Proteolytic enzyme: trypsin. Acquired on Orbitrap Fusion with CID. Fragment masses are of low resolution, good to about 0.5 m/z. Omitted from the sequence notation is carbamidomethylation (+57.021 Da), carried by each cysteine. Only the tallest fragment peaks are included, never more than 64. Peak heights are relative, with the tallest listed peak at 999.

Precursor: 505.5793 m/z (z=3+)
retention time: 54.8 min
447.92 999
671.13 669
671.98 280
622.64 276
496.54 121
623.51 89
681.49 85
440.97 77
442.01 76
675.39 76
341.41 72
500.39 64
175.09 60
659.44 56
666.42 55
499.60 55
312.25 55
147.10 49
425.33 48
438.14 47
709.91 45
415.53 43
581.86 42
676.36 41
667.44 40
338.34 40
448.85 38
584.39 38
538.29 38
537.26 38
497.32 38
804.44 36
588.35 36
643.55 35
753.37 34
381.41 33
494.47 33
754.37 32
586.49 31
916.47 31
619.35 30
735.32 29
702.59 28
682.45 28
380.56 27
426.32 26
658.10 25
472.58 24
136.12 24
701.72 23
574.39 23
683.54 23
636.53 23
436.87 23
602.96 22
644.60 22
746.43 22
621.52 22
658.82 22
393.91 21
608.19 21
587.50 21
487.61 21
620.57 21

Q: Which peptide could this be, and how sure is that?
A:
  SSPPQDVESYIHR [99%]

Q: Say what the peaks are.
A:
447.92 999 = y(11)^3+
671.13 669 = y(11)^2+ or b(12)^2+
671.98 280 = ?
622.64 276 = y(10)^2+
496.54 121 = ?
623.51 89 = ?
681.49 85 = ?
440.97 77 = ?
442.01 76 = ?
675.39 76 = y(5)
341.41 72 = ?
500.39 64 = ?
175.09 60 = ?
659.44 56 = ?
666.42 55 = ?
499.60 55 = ?
312.25 55 = y(2)
147.10 49 = a(2)
425.33 48 = y(3)
438.14 47 = ?
709.91 45 = ?
415.53 43 = ?
581.86 42 = ?
676.36 41 = y(5) iso1
667.44 40 = ?
338.34 40 = ?
448.85 38 = ?
584.39 38 = ?
538.29 38 = ?
537.26 38 = ?
497.32 38 = ?
804.44 36 = y(6)
588.35 36 = y(4)
643.55 35 = ?
753.37 34 = ?
381.41 33 = ?
494.47 33 = ?
754.37 32 = ?
586.49 31 = ?
916.47 31 = ?
619.35 30 = ?
735.32 29 = ?
702.59 28 = ?
682.45 28 = ?
380.56 27 = ?
426.32 26 = ?
658.10 25 = ?
472.58 24 = ?
136.12 24 = immonium Y
701.72 23 = ?
574.39 23 = ?
683.54 23 = ?
636.53 23 = ?
436.87 23 = ?
602.96 22 = ?
644.60 22 = ?
746.43 22 = ?
621.52 22 = ?
658.82 22 = ?
393.91 21 = ?
608.19 21 = ?
587.50 21 = ?
487.61 21 = ?
620.57 21 = ?

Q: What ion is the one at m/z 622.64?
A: That's y(10)^2+ at m/z 622.64, in other words the last 10 residues (PQDVESYIHR), charge 2+.

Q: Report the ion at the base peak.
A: mz=447.92; ion=y(11)^3+; description=the last 11 residues (PPQDVESYIHR), charge 3+

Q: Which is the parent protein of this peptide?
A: ATP-dependent RNA helicase DDX50 (DDX50, Q9BQ39), residues 463 to 475.

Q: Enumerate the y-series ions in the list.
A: y2, y3, y4, y5, y6, y10 and y11.